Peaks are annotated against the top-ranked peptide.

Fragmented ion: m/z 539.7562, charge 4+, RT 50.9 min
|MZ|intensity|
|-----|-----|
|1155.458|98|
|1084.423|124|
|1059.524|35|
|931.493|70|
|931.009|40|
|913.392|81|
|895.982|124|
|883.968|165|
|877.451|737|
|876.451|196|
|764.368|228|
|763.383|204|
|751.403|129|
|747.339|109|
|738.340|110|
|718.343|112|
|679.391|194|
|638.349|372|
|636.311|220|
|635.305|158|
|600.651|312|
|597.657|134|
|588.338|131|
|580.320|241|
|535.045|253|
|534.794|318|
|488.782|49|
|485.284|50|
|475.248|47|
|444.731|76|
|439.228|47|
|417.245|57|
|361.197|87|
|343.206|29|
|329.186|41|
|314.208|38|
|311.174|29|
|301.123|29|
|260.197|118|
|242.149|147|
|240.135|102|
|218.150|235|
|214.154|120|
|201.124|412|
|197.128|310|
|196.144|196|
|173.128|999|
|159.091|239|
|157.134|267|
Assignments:
m/z 218.150: y2
m/z 475.248: y4
m/z 588.338: y5
m/z 751.403: y6
m/z 444.731: y7++
m/z 718.343: b6
m/z 201.124: y2-NH3
m/z 329.186: y3-H2O
m/z 157.134: a2
Matches:
* LAFDDRNYSADHYLQEAK, 90%
Mass error: -0.6 ppm
Bonds covered: 6 of 17
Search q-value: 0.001
Source protein: AF4/FMR2 family member 4 (Aff4, Q9ESC8)
Residues: 903-920
Organism: Mus musculus
Precursor neutral mass: 2154.996 Da

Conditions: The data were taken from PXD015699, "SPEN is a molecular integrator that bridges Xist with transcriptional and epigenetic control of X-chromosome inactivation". The analysed material came from Mus musculus. Conditions of this sample: material: nuclear extract; extract: GFP-trap immunoprecipitate. The proteins were cleaved with trypsin. The fragmentation method was HCD, and the measurements were made on Q Exactive HF-X.